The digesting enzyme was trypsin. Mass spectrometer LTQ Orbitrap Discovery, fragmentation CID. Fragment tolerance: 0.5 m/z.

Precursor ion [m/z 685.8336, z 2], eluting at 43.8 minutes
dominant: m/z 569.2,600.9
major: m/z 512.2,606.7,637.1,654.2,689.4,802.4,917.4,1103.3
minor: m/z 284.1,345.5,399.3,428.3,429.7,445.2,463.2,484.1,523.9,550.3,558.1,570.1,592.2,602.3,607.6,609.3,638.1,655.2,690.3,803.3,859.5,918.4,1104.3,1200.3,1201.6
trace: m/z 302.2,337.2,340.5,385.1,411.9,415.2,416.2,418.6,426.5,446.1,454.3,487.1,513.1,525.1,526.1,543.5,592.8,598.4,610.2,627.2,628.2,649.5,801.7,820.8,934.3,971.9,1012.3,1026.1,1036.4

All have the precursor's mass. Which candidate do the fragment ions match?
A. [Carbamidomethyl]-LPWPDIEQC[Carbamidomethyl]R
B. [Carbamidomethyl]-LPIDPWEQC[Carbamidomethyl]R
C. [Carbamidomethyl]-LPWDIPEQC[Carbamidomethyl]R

C, i.e. [Carbamidomethyl]-LPWDIPEQC[Carbamidomethyl]R. Ion types: b and y; matched: 9 for A, 7 for B and 12 for C.

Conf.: probable, 90%
Fragment matches: 445.2 [y(3)-H2O+], 454.3 [b(3)+], 463.2 [y(3)+], 569.2 [b(4)+], 570.1 [b(4)+ M+1], 592.2 [y(4)+], 600.9 [y(9)++], 689.4 [y(5)+], 690.3 [y(5)+ M+1], 802.4 [y(6)+], 803.3 [y(6)+ M+1], 917.4 [y(7)+], 918.4 [y(7)+ M+1], 1036.4 [b(8)+], 1103.3 [y(8)+], 1104.3 [y(8)+ M+1], 1200.3 [y(9)+]